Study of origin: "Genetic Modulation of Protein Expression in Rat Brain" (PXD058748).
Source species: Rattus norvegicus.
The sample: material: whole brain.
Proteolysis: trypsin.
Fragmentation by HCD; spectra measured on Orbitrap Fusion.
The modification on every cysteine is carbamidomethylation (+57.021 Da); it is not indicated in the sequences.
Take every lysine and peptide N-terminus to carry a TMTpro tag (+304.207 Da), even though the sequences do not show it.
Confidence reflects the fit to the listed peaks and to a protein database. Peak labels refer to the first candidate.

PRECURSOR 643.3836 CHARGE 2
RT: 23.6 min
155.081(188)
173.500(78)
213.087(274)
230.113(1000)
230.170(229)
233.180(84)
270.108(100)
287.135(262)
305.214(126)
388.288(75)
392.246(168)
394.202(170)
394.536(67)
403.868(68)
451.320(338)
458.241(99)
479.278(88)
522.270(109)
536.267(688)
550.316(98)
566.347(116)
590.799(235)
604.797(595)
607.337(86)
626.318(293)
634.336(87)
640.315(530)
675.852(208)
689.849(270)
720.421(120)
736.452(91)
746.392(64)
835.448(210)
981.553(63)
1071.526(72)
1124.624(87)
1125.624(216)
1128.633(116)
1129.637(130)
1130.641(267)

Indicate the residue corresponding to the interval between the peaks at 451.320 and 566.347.
The gap equals 115.027 and corresponds to aspartate (D), which has a residue mass of 115.027.

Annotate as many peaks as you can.
- 451.32: y1
- 835.45: b6
- 392.25: b1
- 305.21: whole tag
- 720.42: b5
- 566.35: y2
- 550.32: b3
- 736.45: y4
- 479.28: b2
- 607.34: b4

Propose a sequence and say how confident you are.
  SSAGLDK (0.99)

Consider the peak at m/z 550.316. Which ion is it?
The identity of the m/z 550.316 peak is b3: the first 3 residues (SSA), charge 1+.